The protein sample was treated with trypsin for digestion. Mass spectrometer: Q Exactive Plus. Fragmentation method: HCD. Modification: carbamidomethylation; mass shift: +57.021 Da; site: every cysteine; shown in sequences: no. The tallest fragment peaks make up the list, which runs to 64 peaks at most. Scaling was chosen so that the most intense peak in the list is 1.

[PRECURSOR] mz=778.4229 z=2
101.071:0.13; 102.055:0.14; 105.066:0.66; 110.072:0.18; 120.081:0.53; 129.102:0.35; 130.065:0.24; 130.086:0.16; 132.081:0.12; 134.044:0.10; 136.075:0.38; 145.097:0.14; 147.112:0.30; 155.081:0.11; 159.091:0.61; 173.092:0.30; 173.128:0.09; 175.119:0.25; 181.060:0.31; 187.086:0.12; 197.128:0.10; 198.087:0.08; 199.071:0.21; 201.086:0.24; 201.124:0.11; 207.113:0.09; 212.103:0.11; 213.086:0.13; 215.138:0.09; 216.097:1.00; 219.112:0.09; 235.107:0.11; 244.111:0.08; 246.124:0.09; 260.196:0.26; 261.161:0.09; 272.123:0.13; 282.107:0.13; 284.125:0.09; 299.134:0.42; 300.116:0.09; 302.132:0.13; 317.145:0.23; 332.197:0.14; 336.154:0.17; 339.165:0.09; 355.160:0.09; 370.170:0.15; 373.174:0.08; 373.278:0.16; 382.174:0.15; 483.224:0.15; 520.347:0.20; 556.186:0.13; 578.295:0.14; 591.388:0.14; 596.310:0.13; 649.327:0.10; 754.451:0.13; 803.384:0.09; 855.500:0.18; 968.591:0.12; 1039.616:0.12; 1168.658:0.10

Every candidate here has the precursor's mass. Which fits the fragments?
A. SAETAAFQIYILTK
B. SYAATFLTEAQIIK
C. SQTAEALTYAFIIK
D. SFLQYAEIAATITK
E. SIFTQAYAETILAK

Answer: C
Match counts for b and y ions: 1 for A, 3 for B, 12 for C, 2 for D and 2 for E.

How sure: secure
Peak labels: 147.112 [y1], 260.196 [y2], 373.278 [y3], 520.347 [y4], 591.388 [y5], 754.451 [y6], 855.500 [y7], 968.591 [y8], 1039.616 [y9], 1168.658 [y10], 216.097 [b2], 317.145 [b3], 129.102 [y1-18], 130.086 [y1-17], 198.087 [b2-18], 199.071 [b2-17], 299.134 [b3-18], 300.116 [b3-17], 370.170 [b4-18], 145.097 [internal TA-28], 155.081 [internal TA-18], 173.092 [internal TA], 197.128 [internal LT-18], 201.086 [internal AE], 207.113 [internal YA-28], 215.138 [internal LT], 219.112 [internal AF], 235.107 [internal YA], 261.161 [internal FI], 272.123 [internal AEA], 284.125 [internal TAE-18], 302.132 [internal TAE], 332.197 [internal AFI], 336.154 [internal TYA], 373.174 [internal TAEA], 382.174 [internal YAF], 483.224 [internal TYAF], 101.071 [Q immonium], 102.055 [E immonium], 120.081 [F immonium], 136.075 [Y immonium]